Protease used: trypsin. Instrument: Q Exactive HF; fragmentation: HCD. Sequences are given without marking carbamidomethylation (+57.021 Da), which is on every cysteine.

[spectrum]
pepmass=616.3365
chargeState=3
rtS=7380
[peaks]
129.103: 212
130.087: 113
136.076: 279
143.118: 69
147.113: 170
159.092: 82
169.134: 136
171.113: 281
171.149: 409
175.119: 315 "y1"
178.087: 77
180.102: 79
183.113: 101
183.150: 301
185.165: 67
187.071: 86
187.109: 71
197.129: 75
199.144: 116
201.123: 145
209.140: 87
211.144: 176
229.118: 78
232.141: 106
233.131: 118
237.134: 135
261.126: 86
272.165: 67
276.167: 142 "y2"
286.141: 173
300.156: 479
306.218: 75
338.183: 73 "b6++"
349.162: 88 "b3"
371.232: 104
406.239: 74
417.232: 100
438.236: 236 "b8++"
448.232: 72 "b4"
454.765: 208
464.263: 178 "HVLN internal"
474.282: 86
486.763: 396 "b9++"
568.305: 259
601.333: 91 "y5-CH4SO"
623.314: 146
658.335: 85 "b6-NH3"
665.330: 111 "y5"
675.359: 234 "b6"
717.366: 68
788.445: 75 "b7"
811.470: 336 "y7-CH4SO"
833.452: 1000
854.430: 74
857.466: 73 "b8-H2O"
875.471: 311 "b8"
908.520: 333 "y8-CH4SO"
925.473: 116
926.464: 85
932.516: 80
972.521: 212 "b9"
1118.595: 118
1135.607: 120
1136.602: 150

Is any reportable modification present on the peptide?
Yes, the peptide carries oxidation on M13.

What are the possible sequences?
NPHVLNISPPLLM[Oxidation]ETR, probability 99%

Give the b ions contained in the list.
b3, b4, b6, b7, b8 and b9.

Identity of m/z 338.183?
At m/z 338.183 the ion is b6++, which denotes the first 6 residues (NPHVLN), charge 2+.

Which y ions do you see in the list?
y1, y2 and y5.

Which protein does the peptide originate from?
Hydroxysteroid dehydrogenase-like protein 2 (dhs-6, Q09979, Caenorhabditis elegans), residues 144 to 159.